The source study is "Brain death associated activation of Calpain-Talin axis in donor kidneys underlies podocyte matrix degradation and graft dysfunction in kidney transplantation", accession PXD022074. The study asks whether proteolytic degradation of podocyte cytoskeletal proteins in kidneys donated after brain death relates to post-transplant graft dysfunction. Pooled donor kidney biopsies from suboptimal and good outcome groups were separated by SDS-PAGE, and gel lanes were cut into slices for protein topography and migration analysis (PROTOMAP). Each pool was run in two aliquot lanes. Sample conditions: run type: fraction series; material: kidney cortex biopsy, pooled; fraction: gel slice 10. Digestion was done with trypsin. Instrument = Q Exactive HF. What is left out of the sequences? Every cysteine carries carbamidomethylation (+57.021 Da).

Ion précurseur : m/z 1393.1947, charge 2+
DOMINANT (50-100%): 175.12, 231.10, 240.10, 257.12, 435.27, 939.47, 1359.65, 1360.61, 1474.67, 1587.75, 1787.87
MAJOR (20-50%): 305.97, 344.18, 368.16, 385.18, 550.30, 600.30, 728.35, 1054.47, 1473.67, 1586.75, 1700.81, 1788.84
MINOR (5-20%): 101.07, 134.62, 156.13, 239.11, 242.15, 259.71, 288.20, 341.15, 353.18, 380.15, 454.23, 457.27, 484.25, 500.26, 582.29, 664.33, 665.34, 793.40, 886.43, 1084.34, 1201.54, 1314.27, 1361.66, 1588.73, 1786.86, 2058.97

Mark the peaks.
y7 (939.47) | y3 (435.27) | b2 (231.10) | QQ internal (257.12) | y12 M+1 (1474.67) | y11 (1359.65) | y13 M+1 (1587.75) | y1 (175.12) | y13 (1586.75) | y12 (1473.67) | b3 (344.18) | b6 (728.35) | QQQ internal (385.18) | b5 (600.30) | y4 (550.30) | IQ internal (242.15) | y15 (1786.86) | y2 (288.20) | y5 (664.33) | b8 (886.43) | b5-H2O (582.29) | Q immonium (101.07) | b4-H2O (454.23)

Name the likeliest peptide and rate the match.
TEIQQQSALSLLNGTFDFQNDFLR (confidence 0.99)

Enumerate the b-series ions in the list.
b2, b3, b5, b6 and b8.

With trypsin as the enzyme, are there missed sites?
The peptide contains none.

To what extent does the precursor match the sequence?
Calculation gives m/z 1393.1932, hence an error of +1.1 ppm.